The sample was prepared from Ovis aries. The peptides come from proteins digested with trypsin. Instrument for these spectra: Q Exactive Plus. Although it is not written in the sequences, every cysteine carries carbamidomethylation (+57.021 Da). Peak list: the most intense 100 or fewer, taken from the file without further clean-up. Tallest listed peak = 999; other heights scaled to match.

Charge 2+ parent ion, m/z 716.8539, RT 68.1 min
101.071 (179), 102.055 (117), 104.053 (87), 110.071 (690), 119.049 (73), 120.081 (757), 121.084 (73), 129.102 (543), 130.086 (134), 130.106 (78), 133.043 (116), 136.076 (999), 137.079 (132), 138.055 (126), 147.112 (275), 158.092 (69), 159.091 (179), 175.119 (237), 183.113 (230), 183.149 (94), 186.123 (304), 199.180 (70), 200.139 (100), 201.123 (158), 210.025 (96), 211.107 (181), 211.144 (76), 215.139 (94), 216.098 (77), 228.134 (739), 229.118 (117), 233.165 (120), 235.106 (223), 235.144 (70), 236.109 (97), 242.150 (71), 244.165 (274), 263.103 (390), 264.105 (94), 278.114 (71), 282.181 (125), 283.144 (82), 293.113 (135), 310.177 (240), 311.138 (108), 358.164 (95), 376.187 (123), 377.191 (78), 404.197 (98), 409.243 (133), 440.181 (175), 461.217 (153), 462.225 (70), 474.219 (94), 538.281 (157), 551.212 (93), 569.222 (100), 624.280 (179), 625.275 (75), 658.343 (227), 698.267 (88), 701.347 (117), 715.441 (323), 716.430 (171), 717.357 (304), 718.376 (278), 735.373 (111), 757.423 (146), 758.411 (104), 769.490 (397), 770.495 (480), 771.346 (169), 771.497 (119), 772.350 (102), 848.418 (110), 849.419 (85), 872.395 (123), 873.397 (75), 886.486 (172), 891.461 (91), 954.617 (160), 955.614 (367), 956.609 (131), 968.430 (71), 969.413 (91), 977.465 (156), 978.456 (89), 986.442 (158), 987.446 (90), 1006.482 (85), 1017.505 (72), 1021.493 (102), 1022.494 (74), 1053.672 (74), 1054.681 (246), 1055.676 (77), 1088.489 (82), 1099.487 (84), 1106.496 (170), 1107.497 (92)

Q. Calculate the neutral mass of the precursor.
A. Subtract 1.00728 from the m/z and multiply the result by 2: 1431.693 Da.

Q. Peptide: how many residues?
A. 11 residues.

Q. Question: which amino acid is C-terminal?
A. K = lysine.

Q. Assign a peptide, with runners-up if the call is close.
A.
1) INVEEFYEVYK | 99%

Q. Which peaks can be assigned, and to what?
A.
102.055 → immonium E
120.081 → immonium F
121.084 → immonium F isotope
129.102 → y1-H2O
130.086 → y1-NH3
130.106 → y1-H2O isotope
136.076 → immonium Y
137.079 → immonium Y isotope
147.112 → y1
200.139 → a2
211.107 → b2-NH3
228.134 → b2
310.177 → y2
409.243 → y3
440.181 → int EFY
538.281 → y4
569.222 → int EEFY
701.347 → y5
848.418 → y6
849.419 → y6 isotope
977.465 → y7
1088.489 → y8-H2O
1106.496 → y8
1107.497 → y8 isotope
Likely also present: TDKELAVQYLNTFYGCPK, charge 3, m/z 716.36; its peaks: y2 244.165, y3 404.197, y4 461.217, b4 474.219, y5 624.280, b6 658.343, y6 771.346, y7 872.395, y8 986.442